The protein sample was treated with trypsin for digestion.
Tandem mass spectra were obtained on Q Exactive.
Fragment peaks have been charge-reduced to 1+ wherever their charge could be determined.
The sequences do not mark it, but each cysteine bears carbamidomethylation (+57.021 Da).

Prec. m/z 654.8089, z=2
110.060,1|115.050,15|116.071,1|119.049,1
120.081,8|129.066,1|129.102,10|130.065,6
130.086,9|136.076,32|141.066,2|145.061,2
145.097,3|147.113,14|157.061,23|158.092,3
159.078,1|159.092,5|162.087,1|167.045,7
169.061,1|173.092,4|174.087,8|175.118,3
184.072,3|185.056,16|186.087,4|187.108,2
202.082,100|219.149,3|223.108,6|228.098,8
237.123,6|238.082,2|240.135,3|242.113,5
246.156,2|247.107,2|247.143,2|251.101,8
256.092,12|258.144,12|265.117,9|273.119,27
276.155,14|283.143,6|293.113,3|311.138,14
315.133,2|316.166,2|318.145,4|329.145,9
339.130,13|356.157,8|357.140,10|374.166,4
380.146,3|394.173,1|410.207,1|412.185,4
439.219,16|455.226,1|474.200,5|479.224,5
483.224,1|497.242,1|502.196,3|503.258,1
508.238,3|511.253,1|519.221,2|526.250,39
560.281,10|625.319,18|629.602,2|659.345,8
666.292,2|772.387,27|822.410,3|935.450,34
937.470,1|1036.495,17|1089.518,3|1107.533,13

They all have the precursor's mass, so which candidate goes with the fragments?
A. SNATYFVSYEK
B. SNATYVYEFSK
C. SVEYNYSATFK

Answer: A
Count the b and y ions that match: 12 for A, 8 for B and 3 for C.

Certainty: 99%
Fragment matches: 120.081 = imm. F | 129.102 = y1-H2O | 130.086 = y1-NH3 | 136.076 = imm. Y | 145.097 = int. AT-CO | 147.113 = y1 | 158.092 = int. NA-CO | 173.092 = int. AT | 174.087 = a2 | 184.072 = b2-H2O | 185.056 = b2-NH3 | 186.087 = int. NA | 187.108 = int. VS | 202.082 = b2 | 219.149 = int. FV-CO | 223.108 = int. SY-CO | 237.123 = int. TY-CO | 247.107 = int. TY-H2O | 247.143 = int. FV | 251.101 = int. SY | 256.092 = b3-NH3 | 258.144 = y2-H2O | 265.117 = int. TY | 273.119 = b3 | 276.155 = y2 | 283.143 = int. YF-CO | 293.113 = int. YE | 311.138 = int. YF | 356.157 = b4-H2O | 357.140 = b4-NH3 | 374.166 = b4 | 380.146 = int. SYE | 394.173 = int. TYF-H2O | 410.207 = int. YFV | 412.185 = int. TYF | 439.219 = y3 | 483.224 = int. ATYF | 497.242 = int. YFVS | 508.238 = y4-H2O | 511.253 = int. TYFV | 519.221 = b5-H2O | 526.250 = y4 | 625.319 = y5 | 666.292 = b6-H2O | 772.387 = y6 | 935.450 = y7 | 1036.495 = y8 | 1089.518 = y9-H2O | 1107.533 = y9